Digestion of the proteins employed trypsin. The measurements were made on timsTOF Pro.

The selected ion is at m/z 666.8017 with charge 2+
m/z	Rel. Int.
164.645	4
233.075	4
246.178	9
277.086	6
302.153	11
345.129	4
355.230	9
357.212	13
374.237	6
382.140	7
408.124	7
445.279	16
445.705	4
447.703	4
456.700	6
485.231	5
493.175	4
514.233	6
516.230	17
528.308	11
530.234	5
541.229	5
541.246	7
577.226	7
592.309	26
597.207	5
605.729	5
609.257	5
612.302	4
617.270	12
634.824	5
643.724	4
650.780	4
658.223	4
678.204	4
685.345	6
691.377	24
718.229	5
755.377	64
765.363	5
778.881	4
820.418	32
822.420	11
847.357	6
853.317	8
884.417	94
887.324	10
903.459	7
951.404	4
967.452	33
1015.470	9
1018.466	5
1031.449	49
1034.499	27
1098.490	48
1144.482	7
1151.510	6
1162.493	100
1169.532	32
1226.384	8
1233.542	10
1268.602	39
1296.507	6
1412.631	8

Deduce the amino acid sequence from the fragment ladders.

The neutral mass calculated from the precursor m/z 666.8017 and charge 2+ is 1331.589 Da.

The y ladder begins at 19.018 (water plus a proton) and is read from the C-terminus:
y2 246.178: +227.160 = a gap (could be K + V, in either order)
y3 374.237: +128.059 = Q
y4 445.279: +71.042 = A
y5 592.309: +147.030 = M(+15.99)
y6 755.377: +163.068 = Y
y7 884.417: +129.040 = E
y8 1031.449: +147.032 = M(+15.99)
y9 1162.493: +131.044 = M
y10 1233.542: +71.049 = A
Last y ion to MH+: 99.05 = V

Sequence with mass gaps: VAMM[Oxidation]EYM[Oxidation]AQ<227.160>.

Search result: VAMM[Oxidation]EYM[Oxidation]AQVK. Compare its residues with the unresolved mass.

- VK: calculated 227.163, observed 227.160
Whole peptide: calculated 1331.592 Da, measured 1331.589.

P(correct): 99%
Fragment ions: 246.178: y2, 277.086: int(M[Oxidation]E), 302.153: b3, 357.212: y3-NH3, 374.237: y3, 382.140: int(YM[Oxidation]A), 408.124: int(MM[Oxidation]E), 445.279: y4, 514.233: b5-CH4SO, 516.230: y8^2+, 592.309: y5, 617.270: y10^2+, 691.377: y6-CH4SO, 755.377: y6, 820.418: y7-CH4SO, 884.417: y7, 967.452: y8-CH4SO, 1031.449: y8, 1098.490: y9-CH4SO, 1144.482: y9-H2O, 1162.493: y9, 1169.532: y10-CH4SO, 1233.542: y10